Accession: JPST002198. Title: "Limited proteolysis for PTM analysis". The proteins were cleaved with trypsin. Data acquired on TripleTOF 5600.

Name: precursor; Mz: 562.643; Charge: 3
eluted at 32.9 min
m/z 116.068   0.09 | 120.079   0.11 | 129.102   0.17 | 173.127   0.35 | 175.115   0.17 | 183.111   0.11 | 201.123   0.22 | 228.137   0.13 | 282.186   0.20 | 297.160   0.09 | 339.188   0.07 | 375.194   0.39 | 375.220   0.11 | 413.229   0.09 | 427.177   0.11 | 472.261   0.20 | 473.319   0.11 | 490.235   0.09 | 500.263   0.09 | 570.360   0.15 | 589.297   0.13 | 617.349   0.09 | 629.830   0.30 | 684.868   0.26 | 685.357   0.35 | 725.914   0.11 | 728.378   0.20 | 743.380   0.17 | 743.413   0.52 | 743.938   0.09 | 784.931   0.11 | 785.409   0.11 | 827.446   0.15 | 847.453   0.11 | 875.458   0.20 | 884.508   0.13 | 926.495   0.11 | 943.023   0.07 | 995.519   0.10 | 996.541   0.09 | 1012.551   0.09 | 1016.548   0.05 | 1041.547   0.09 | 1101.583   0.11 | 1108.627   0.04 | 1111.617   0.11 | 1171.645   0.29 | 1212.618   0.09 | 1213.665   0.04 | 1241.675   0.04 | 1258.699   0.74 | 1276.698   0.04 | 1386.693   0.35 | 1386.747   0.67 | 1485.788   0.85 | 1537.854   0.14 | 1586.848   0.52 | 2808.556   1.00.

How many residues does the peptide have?
A total of 15 residues.

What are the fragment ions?
a2	173.13
b2-H2O	183.11
b2	201.12
b3-H2O	282.19
y3	375.19
y8²⁺	472.26
y5	589.30
y11²⁺	629.83
y12-H2O²⁺	684.87
y12-NH3²⁺	685.36
y6-NH3	728.38
b7	743.38
y13²⁺	743.41
y14-H2O²⁺	784.93
y14-NH3²⁺	785.41
y7-NH3	827.45
y8-NH3	926.50
y9-NH3	1041.55
y10	1171.65
y11	1258.70
y12	1386.75
y13	1485.79
y14	1586.85

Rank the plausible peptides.
1. VTVQSLDVVRVDAER (prob. 99%)

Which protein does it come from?
Large ribosomal subunit protein uL3 (rplC, P60440, Escherichia coli), residues 170 to 184.

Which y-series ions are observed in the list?
y3, y5, y8, y10, y11, y12, y13 and y14.